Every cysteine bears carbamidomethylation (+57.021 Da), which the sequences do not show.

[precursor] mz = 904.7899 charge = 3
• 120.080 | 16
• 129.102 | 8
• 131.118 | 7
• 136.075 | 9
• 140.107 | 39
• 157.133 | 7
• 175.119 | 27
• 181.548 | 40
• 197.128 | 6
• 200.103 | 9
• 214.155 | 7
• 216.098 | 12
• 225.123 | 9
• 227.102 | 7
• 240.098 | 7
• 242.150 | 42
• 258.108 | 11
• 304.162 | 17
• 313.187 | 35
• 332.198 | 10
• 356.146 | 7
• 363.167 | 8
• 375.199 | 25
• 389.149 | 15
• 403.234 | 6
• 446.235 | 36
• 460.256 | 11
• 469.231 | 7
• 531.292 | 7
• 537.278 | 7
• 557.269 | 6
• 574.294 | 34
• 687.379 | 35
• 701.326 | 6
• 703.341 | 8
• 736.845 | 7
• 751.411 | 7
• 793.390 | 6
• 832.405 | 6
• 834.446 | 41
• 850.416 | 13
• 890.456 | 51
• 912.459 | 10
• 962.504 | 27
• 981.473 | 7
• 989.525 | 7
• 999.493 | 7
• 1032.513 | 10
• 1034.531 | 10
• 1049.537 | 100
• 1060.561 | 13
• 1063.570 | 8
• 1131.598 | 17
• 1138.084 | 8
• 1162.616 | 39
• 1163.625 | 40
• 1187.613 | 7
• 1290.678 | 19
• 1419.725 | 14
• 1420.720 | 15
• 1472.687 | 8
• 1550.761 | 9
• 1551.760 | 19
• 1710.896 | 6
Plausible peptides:
#1 IQASTMAFK[Propionyl]QMEQISQFLQAAER: 90%
Modifications: propionylation on K9
Error: +2.5 ppm
Bonds covered: 17 of 22
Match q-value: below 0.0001
From protein: Transgelin-2 (TAGLN2, P37802)
Position in protein: 80-102
Organism: Homo sapiens
Measured neutral mass: 2711.348 Da
Peaks accounted for:
175.119 → y(1) +R
304.162 → y(2) +E
375.199 → y(3) +A
446.235 → y(4) +A
574.294 → y(5) +Q
687.379 → y(6) +L
834.446 → y(7) +F
962.504 → y(8) +Q
1049.537 → y(9) +S
1162.616 → y(10) +I
1290.678 → y(11) +Q
1419.725 → y(12) +E
242.150 → b(2) +IQ
313.187 → b(3) +A
703.341 → b(7)
850.416 → b(8) +F
1034.531 → b(9) +K[Propionyl]
832.405 → b(14)²⁺
557.269 → y(5)-NH3
1032.513 → y(9)-NH3
225.123 → b(2)-NH3
214.155 → a(2)
200.103 → internal QA
216.098 → internal SQ
240.098 → internal EQ-H2O
258.108 → internal EQ
332.198 → internal FK[Propionyl]
363.167 → internal SQF
389.149 → internal QME
403.234 → internal AFK[Propionyl]
460.256 → internal FK[Propionyl]Q
531.292 → internal AFK[Propionyl]Q
120.080 → imm F
1163.625 → y(10) M+1
1420.720 → y(12) M+1

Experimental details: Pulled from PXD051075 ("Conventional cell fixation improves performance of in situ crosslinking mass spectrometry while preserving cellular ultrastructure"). The study's record names Escherichia coli and Homo sapiens. Conditions of this sample: strain: A549; material: cells; treatment: no fixation; dose: 1 mM labeling reagent; time: 30 min labeling; medium: Ham's F-12K with 10% FBS. Proteins were proteolysed with trypsin. The instrument was Orbitrap Eclipse, and the fragmentation method was HCD.